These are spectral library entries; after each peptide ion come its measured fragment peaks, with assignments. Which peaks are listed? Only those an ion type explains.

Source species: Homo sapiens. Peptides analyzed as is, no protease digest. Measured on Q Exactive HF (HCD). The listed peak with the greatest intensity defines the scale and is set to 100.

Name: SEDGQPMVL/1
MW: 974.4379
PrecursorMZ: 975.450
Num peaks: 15
101.072 15 imm(Q)
189.088 6 a2+
217.082 20 b2+
231.171 18 y2+
301.115 20 int. DGQ
328.169 73 int. PMV
332.109 17 b3+
362.212 11 y3+
389.131 7 b4+
459.264 100 y4+
499.179 15 b5-H2O+
517.190 15 b5+
614.245 5 b6+
745.283 6 b7+
844.349 6 b8+
Assignment confidence: almost certain, 99%

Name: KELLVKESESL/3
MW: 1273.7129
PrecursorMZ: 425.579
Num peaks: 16
102.056 22 imm(E)
132.102 100 y1+
201.124 9 y2-H2O+
219.134 31 y2+
240.135 20 b2-H2O+
258.145 18 b2+
353.219 10 b3-H2O+
354.202 6 b3-NH3+
356.218 7 int. ELL
371.230 13 b3+
464.279 8 b8++
467.290 6 b4-NH3+
474.221 8 int. KESE
484.314 17 b4+
555.388 8 a5+
583.383 28 b5+
Assignment confidence: almost certain, 99%

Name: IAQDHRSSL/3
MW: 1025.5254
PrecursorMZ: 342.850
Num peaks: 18
84.045 3 imm(Q-NH3)
86.097 100 imm(L/I)
110.072 5 imm(H)
132.102 6 y1+
157.134 5 a2+
185.129 3 b2+
200.103 9 int. AQ
300.167 4 y5++
357.680 7 y6++
412.705 12 y7-H2O++
413.197 16 y7-NH3++
421.713 4 y7++
439.711 11 b8-NH3++
448.224 5 b8++
457.229 45 y8++
462.269 5 y4+
599.327 20 y5+
714.353 20 y6+
Assignment confidence: almost certain, 99%

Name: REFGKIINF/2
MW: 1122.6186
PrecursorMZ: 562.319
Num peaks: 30
84.045 6 imm(E-H2O)
84.081 35 imm(K-NH3)
86.097 100 imm(L/I)
87.056 3 imm(N)
102.055 3 imm(E)
120.081 14 imm(F)
166.087 10 y1+
199.181 8 int. II-CO
200.140 2 int. IN-CO
227.176 3 int. II
228.135 11 int. IN
262.119 4 y2-H2O+
263.103 22 y2-NH3+
280.130 26 y2+
309.672 4 b5++
357.209 18 b6-H2O++
366.214 11 b6++
422.756 8 b7++
471.265 3 b8-NH3++
479.778 4 b8++
490.242 6 b4+
553.804 3 p-NH3++
601.309 2 b5-NH3+
618.337 23 b5+
703.426 12 a6+
713.410 5 b6-H2O+
714.401 2 b6-NH3+
731.421 19 b6+
816.510 14 a7+
844.506 16 b7+
Assignment confidence: almost certain, 99%

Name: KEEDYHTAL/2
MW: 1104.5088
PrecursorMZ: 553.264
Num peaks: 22
84.045 10 imm(E-H2O)
84.081 100 imm(K-NH3)
86.097 23 imm(L/I)
88.040 4 imm(D)
101.108 4 a1+
102.056 5 imm(E)
110.072 36 imm(H)
132.102 6 y1+
136.076 4 imm(Y)
203.139 5 y2+
240.135 7 b2-H2O+
241.119 3 b2-NH3+
393.161 2 b6-NH3++
401.673 12 b6++
443.192 7 b7-H2O++
452.197 7 b7++
478.710 3 b8-H2O++
487.719 3 b8++
502.214 3 b4+
544.259 3 p-H2O++
665.280 3 b5+
802.338 4 b6+
Assignment confidence: almost certain, 99%